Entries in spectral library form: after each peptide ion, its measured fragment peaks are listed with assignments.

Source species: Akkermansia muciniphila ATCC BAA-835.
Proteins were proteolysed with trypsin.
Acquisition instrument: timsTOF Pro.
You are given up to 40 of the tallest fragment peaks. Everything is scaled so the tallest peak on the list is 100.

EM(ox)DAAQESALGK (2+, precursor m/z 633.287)
mz[215.067]=8.3  mz[259.073]=17.4 [b2-H2O]  mz[277.088]=8.7 [b2]  mz[310.101]=13.2  mz[317.220]=9.7 [y3]
mz[374.100]=92.3 [b3-H2O]  mz[381.134]=6.9  mz[388.255]=29.7 [y4]  mz[392.111]=12.3 [b3]  mz[410.679]=6.7
mz[417.142]=11.1  mz[445.139]=78.3 [b4-H2O]  mz[463.146]=20.0 [b4]  mz[470.171]=8.9  mz[475.289]=33.1 [y5]
mz[498.165]=6.9  mz[516.174]=53.7 [b5-H2O]  mz[592.279]=11.3  mz[592.784]=13.7  mz[601.287]=29.4 [parent-CH4SO 2+]
mz[602.228]=11.8  mz[604.329]=79.7 [y6]  mz[627.278]=8.4  mz[644.230]=18.7 [b6-H2O]  mz[714.364]=43.2
mz[732.385]=100.0 [y7]  mz[773.277]=14.3 [b7-H2O]  mz[786.394]=13.3 [y8-NH3]  mz[803.421]=69.8 [y8]  mz[857.438]=7.1 [y9-NH3]
mz[874.458]=44.9 [y9]  mz[913.335]=17.2  mz[949.366]=12.1 [b9]  mz[989.484]=53.4 [y10]  mz[1136.515]=25.8 [y11]
mz[1165.543]=14.1  mz[1202.570]=37.1  mz[1229.535]=17.3  mz[1247.562]=24.6  mz[1247.592]=17.0
Confidence in the match: 99%

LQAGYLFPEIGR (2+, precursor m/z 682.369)
mz[242.150]=21.5 [b2]  mz[313.189]=12.1 [b3]  mz[345.223]=5.5 [y3]  mz[345.235]=4.0  mz[377.216]=3.4
mz[392.195]=4.6  mz[405.213]=7.7 [internal-AGYL]  mz[420.185]=8.0 [internal-QAGY]  mz[474.261]=5.6 [y4]  mz[474.273]=3.3
mz[488.253]=5.4  mz[505.274]=10.8 [a5]  mz[516.245]=5.4 [b5-NH3]  mz[518.294]=4.8  mz[524.292]=3.8
mz[533.270]=19.4 [b5]  mz[553.285]=5.4 [y10-NH3 2+]  mz[571.318]=100.0 [y5]  mz[601.329]=5.3  mz[618.360]=10.0 [a6]
mz[628.339]=4.1 [b6-H2O]  mz[646.353]=10.5 [b6]  mz[664.849]=5.1  mz[665.359]=4.1  mz[718.385]=65.6 [y6]
mz[720.398]=15.7  mz[752.403]=5.4  mz[765.413]=3.3  mz[775.409]=3.3 [b7-H2O]  mz[793.423]=15.1 [b7]
mz[805.324]=9.4  mz[831.470]=54.2 [y7]  mz[881.444]=3.8  mz[994.533]=11.4 [y8]  mz[1051.558]=33.1 [y9]
mz[1122.589]=73.5 [y10]  mz[1232.632]=12.6 [y11-H2O]  mz[1250.655]=19.4 [y11]  mz[1345.705]=29.4  mz[1363.739]=46.3 [parent]
Confidence in the match: 99%